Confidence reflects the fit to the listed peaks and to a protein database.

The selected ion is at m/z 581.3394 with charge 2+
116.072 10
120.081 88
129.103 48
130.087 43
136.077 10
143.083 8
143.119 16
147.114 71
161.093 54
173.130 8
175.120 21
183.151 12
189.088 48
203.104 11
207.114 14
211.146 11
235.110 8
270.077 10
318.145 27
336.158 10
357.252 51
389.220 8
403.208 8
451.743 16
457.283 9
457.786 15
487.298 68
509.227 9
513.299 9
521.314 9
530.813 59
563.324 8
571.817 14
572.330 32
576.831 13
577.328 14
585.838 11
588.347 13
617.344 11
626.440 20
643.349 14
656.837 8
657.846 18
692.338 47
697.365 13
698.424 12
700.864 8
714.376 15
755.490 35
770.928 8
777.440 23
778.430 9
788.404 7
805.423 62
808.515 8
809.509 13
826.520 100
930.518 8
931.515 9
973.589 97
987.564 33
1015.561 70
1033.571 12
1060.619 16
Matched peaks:
147.11  y1
357.25  y3
626.44  y5
755.49  y6
826.52  y7
973.59  y8
487.30  y8²⁺
1060.62  y9
530.81  y9²⁺
189.09  b2
336.16  b3
692.34  b6
805.42  b7
451.74  b8²⁺
1015.56  b9
129.10  y1-H2O
130.09  y1-NH3
808.52  y7-H2O
318.15  b3-H2O
788.40  b7-NH3
161.09  a2
987.56  a9
572.33  precursor-H2O²⁺
183.15  int. IP-CO
207.11  int. SF-CO
211.15  int. IP
235.11  int. SF
120.08  imm. F
Proposed peptide: TSFAERIPLK - 0.99
Calculated mass: 1160.6554 Da
Share of listed intensity explained: 73%
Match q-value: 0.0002
Neutral mass: 1160.664 Da
Residues whose order the peaks leave open: none

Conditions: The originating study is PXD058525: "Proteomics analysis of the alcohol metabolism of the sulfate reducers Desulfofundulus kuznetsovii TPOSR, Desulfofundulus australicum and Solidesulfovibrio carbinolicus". Conditions of this sample: material: cells; genotype: wild type; treatment: electron donor: ethanol; dose: 20 mM; medium: sulfate basal medium with cobalt and vitamin B12; time: mid-exponential phase. The sample was digested using trypsin. Acquisition details: instrument Orbitrap Exploris 480, fragmentation HCD.